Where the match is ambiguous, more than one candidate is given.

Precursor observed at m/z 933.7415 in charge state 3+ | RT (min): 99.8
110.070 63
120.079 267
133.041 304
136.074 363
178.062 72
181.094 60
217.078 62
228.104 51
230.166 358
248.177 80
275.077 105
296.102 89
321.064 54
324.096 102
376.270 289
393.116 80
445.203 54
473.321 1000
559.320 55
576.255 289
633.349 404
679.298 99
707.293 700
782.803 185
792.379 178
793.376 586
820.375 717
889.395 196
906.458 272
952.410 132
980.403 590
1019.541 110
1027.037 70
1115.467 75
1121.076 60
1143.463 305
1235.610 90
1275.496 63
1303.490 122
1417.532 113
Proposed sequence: (tmt)-GC(cam)EMIC(cam)YC(cam)NFSELLC(cam)C(cam)PK(tmt)
Match confidence: 0.99
Next best: nothing close
Precursor mass error: -14.5 ppm; Explained intensity: 88%; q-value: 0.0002; Protein's organism: Mus musculus; Measured neutral mass: 2798.203 Da; Residues whose order the peaks leave open: G1-E3, S11-E12
Identified fragments: y1 376.270, y2 473.321, y3 633.349, y4 793.376, y5 906.458, y6 1019.541, y8 1235.610, b3 576.255, b4 707.293, b5 820.375, b6 980.403, b7 1143.463, b8 1303.490, b9 1417.532, a4 679.298, a5 792.379, a6 952.410, a7 1115.467, a8 1275.496, int SE 217.078, int C(cam)N 275.077, int C(cam)Y-CO 296.102, int C(cam)C(cam) 321.064, int C(cam)Y 324.096, F immonium 120.079, C(cam) immonium 133.041, Y immonium 136.074, tag ion 230.166

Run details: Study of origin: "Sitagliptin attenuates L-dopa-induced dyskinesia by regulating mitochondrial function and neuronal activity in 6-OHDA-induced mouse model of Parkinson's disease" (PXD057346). The analysed material came from Mus musculus. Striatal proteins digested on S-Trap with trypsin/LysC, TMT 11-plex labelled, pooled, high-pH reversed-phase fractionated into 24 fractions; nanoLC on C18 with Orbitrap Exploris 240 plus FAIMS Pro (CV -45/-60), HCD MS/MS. Experimental condition: run type: fraction series; material: striatum; mixed conditions: vehicle + L-dopa and sitagliptin + L-dopa; fraction: fraction 09. Proteolytic enzyme: trypsin. The fragmentation method was HCD, and the measurements were made on Orbitrap Exploris 240.